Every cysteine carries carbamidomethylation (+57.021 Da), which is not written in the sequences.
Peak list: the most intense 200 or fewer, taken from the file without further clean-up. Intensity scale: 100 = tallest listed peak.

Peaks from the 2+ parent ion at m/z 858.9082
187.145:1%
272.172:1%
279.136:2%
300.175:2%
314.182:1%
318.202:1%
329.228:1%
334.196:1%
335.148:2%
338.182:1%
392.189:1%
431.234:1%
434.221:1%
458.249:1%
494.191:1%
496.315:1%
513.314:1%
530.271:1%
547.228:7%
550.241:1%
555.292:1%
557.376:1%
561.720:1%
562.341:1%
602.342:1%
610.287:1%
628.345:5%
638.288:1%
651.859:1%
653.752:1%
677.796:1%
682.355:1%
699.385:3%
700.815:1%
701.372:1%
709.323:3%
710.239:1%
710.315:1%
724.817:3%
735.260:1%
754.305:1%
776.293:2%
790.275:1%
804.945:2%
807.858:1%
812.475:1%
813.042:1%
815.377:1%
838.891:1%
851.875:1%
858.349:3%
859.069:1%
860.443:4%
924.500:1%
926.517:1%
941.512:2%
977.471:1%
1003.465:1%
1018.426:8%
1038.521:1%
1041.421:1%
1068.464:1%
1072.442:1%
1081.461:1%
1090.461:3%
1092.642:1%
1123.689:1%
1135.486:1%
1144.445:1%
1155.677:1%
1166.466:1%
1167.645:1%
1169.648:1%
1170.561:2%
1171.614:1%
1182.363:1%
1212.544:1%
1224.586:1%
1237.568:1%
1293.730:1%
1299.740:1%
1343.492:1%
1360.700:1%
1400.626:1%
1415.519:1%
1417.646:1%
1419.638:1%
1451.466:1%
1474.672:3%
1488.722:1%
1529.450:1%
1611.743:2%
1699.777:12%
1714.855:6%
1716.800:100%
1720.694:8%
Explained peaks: 272.172 a2 | 300.175 b2 | 335.148 y2 | 547.228 y4 | 628.345 b4 | 682.355 b5-17 | 699.385 b5 | 700.815 y11-17^2 | 709.323 y11^2 | 776.293 y6 | 812.475 b6 | 924.500 b7-17 | 941.512 b7 | 1018.426 y8 | 1038.521 b8-17 | 1072.442 y9-17 | 1170.561 b9 | 1400.626 y11-17 | 1417.646 y11 | 1716.800 prec
Candidate: WINK[hydroxyisobutyryl]ALENDPDCR (0.90)
Molecular formula: C73H113N21O25S
Theoretical neutral mass: 1715.7937 Da
Error: +4.7 ppm
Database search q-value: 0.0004
Peptide ends: one end was not made by the enzyme

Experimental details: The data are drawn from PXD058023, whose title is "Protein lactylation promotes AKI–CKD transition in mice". Organism of origin: Mus musculus. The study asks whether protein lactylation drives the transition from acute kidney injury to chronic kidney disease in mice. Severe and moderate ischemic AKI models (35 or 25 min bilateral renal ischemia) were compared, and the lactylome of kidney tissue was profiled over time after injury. Sample conditions: material: kidney. The peptides result from digestion with trypsin. Measurements were performed with timsTOF Pro as the instrument. Fragments with a clear isotope pattern were recalculated as singly charged ions.